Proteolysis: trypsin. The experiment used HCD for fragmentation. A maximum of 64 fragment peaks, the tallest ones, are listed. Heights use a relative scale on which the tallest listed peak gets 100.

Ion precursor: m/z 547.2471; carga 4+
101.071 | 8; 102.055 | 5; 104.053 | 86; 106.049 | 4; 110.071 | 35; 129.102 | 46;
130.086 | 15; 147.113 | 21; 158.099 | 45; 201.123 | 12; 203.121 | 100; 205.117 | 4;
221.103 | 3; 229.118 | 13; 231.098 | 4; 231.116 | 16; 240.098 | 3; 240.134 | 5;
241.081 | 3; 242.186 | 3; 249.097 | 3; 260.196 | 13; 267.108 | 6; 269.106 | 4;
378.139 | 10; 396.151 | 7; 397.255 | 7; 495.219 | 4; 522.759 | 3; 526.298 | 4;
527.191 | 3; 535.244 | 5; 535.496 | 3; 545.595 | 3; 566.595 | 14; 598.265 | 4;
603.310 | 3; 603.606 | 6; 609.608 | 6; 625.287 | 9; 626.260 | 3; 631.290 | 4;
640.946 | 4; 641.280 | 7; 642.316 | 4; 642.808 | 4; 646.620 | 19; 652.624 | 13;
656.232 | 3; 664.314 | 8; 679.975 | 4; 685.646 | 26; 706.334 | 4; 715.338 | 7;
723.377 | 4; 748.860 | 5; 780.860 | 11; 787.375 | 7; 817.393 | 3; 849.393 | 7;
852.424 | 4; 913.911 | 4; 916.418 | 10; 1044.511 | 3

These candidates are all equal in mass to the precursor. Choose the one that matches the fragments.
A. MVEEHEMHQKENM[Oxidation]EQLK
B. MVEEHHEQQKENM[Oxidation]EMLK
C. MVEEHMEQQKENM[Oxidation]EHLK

Best fit: C
b and y ions with a match: 11 for A, 11 for B and 18 for C.

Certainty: 0.99
Peaks accounted for: y1 = 147.113, y2 = 260.196, y3 = 397.255, y4 = 526.298, y6 = 787.375, y7 = 916.418, y8 = 1044.511, y8^2 = 522.759, y11^2 = 715.338, y12^2 = 780.860, y13^2 = 849.393, y13^3 = 566.595, y14^2 = 913.911, y14^3 = 609.608, y15^3 = 652.624, y16^3 = 685.646, b2 = 231.116, b5 = 626.260, y1-H2O = 129.102, y1-NH3 = 130.086, y2-H2O = 242.186, y6-CH4SO = 723.377, y7-CH4SO = 852.424, y11-H2O^2 = 706.334, y12-CH4SO^2 = 748.860, y13-CH4SO^2 = 817.393, a2 = 203.121, a5 = 598.265, internal VE-CO = 201.123, internal VE = 229.118, internal EH-H2O = 249.097, internal EH = 267.108, internal HM = 269.106, internal EEH-H2O = 378.139, internal EEH = 396.151, internal VEEH = 495.219, internal EEHM = 527.191, Q immonium = 101.071, E immonium = 102.055, M immonium = 104.053, H immonium = 110.071